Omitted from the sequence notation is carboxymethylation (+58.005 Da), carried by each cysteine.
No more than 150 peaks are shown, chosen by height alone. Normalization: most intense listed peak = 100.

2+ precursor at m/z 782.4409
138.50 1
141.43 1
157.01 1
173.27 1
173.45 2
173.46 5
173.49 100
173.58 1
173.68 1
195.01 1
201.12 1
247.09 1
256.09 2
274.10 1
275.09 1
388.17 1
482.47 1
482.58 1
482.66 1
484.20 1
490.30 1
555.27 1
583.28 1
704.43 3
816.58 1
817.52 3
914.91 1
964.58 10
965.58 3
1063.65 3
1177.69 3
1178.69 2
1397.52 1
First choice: GTDLNVFITILTTR (confidence 99%)
Formula: C70H118N18O22
Calculated mass: 1562.8668 Da
Precursor mass error: +0.3 ppm
Backbone bonds with an ion: 7 of 13
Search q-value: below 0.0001
Observed mass: 1562.867 Da
Annotation:
256.09 → b3-H2O
274.10 → b3
484.20 → b5-NH3
490.30 → y4
583.28 → b6-NH3
704.43 → y6
817.52 → y7
964.58 → y8
965.58 → y8 iso1
1063.65 → y9
1177.69 → y10
1178.69 → y10 iso1

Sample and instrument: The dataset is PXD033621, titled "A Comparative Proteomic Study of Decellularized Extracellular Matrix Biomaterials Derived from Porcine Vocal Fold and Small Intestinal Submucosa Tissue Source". The biological source of the sample is Sus scrofa. Vocal fold dECM made by NaCl lysis, nuclease and isopropanol washes, then cryomilling. Lysates run as a single stacking gel band, reduced with DTT, alkylated with iodoacetic acid, trypsin digested. Nano-LC C18 3 h gradient, Orbitrap Fusion, HCD top speed. The digest was prepared with trypsin. The instrument was Orbitrap Fusion.